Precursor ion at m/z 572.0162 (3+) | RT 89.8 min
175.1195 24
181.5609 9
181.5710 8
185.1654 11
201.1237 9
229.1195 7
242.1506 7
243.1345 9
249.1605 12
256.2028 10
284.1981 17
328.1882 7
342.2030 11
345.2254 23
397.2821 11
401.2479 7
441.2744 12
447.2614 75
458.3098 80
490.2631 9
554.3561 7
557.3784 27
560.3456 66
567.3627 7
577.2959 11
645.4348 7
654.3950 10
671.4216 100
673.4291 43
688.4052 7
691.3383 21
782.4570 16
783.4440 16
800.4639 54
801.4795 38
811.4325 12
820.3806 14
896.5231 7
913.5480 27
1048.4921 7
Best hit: YIK(ac)ILQLENVLK(ac)R
ID confidence: 70%
Next best: (ac)-YIKILQLENVLK(ac)R, 10%
Localization is not certain.
Fragment annotation (top candidate): {"y1 +R": 175.1195, "y2 +K(ac)": 345.2254, "y3 +L": 458.3098, "y4 +V": 557.3784, "y5 +N": 671.4216, "y6 +E": 800.4639, "y7 +L": 913.5480, "b3 +YIK(ac)": 447.2614, "b4 +I": 560.3456, "b5 +L": 673.4291, "b6++ +Q": 401.2479, "y5-NH3": 654.3950, "y6-H2O": 782.4570, "y6-NH3": 783.4440, "y7-NH3": 896.5231, "a2": 249.1605, "a5": 645.4348, "int. LQ": 242.1506, "int. LE": 243.1345, "int. IK(ac)-CO": 256.2028, "int. IK(ac)": 284.1981, "int. IK(ac)I": 397.2821}

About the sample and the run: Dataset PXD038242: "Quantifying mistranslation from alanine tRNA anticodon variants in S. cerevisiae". Sample species: Saccharomyces cerevisiae. Recorded for this sample: material: cells; medium: medium lacking leucine and uracil. Protease: trypsin. The instrument in this experiment was Orbitrap Eclipse; ions were fragmented by HCD.